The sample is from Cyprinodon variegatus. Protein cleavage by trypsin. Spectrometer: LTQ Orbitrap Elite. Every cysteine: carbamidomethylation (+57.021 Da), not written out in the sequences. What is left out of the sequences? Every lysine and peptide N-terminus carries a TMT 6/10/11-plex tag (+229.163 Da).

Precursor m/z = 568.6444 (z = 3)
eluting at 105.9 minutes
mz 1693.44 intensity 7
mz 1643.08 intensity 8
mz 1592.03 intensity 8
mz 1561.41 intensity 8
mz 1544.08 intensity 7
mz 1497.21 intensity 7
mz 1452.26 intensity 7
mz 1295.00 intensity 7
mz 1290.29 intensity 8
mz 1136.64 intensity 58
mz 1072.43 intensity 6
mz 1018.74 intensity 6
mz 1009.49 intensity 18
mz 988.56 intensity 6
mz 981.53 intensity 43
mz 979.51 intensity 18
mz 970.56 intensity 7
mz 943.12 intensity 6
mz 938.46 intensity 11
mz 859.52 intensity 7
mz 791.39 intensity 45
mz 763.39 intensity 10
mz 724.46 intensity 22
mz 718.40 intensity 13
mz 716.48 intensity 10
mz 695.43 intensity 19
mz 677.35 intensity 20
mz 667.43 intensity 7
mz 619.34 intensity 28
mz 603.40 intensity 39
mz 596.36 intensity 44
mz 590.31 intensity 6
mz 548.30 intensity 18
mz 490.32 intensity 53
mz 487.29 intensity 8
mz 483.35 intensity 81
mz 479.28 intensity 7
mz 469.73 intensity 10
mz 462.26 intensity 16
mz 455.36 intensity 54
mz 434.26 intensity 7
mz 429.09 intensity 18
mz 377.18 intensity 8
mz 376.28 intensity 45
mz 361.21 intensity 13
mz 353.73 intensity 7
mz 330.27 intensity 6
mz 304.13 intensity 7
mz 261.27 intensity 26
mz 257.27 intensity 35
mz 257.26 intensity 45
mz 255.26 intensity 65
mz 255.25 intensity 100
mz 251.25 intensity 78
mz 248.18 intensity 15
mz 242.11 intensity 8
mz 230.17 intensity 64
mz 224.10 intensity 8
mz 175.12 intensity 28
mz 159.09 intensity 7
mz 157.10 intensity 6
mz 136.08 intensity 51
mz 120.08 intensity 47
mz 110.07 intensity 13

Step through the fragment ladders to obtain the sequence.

The neutral mass calculated from the precursor m/z 568.6444 and charge 3+ is 1702.911 Da.

y ions: C-terminus first, starting mass water plus a proton (19.018):
y1 376.28: +357.26 = K(+229.16)
y3 596.36: +220.08 = a mass that would fit G + Y
y4 695.43: +99.07 = V
Gap between the last y ion and the whole peptide (MH+): 1008.49 = a gap, not read here

Series: b; read from: N-terminus; start: a proton (1.007):
b1 361.21: +360.20 = M with the terminal +229.16
b2 462.26: +101.05 = T
b3 590.31: +128.05 = Q
b4 677.35: +87.04 = S
b5 791.39: +114.04 = N
b6 938.46: +147.07 = F
b7 1009.49: +71.03 = A

These singly charged ions give only part of the sequence: MTQSNFAV[gap 220.08]K.

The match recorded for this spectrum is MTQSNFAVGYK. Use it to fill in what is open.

220.08 Da is GY, whose residues add up to 220.085.
Total: 1702.912 Da calculated, 1702.911 Da from the precursor.

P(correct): 99%
Ions assigned: 120.08 -> imm(F) | 136.08 -> imm(Y) | 230.17 -> intact tag | 361.21 -> b1 | 376.28 -> y1 | 434.26 -> a2 | 462.26 -> b2 | 590.31 -> b3 | 596.36 -> y3 | 677.35 -> b4 | 695.43 -> y4 | 763.39 -> a5 | 791.39 -> b5 | 938.46 -> b6 | 1009.49 -> b7